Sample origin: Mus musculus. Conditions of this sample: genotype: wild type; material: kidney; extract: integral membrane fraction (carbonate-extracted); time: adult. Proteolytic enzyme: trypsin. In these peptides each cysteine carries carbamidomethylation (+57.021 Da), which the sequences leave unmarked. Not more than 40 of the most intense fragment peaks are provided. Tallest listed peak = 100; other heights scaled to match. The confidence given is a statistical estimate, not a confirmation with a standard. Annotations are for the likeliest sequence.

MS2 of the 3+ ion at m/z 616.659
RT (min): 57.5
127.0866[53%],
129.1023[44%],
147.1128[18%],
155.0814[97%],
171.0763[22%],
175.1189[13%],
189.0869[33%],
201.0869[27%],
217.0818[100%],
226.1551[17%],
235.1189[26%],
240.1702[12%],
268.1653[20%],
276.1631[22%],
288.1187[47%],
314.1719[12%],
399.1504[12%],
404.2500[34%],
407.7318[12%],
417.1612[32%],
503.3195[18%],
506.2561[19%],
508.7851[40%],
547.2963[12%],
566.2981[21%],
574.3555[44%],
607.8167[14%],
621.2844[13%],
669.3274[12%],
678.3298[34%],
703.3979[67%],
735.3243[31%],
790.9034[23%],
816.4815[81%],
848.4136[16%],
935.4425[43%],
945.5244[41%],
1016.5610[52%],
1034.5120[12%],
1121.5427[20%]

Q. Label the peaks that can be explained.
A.
y1 +R: 175.12
y2 +T: 276.16
y4 +TE: 506.26
y5 +D: 621.28
y6 +N: 735.32
y7 +L: 848.41
y8 +S: 935.44
y9 +V: 1034.51
y10 +S: 1121.54
y12 2+ +PH: 678.33
y14 2+ +PK: 790.90
b2 +GP: 155.08
b3 +L: 268.17
b8 2+: 407.73
y12-H2O 2+: 669.33
a2: 127.09
a3: 240.17
internal PKPHS: 547.30

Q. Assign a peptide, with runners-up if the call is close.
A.
1) GPLPKPHSVSLNDTETR - firm

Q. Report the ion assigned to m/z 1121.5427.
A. The ion at m/z 1121.5427 is y10, corresponding to the last 10 residues (SVSLNDTETR), charge 1+.

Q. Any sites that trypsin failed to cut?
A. None present.

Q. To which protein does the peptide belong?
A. Vesicle-associated membrane protein-associated protein A (Vapa, Q9WV55), residues 157 to 173.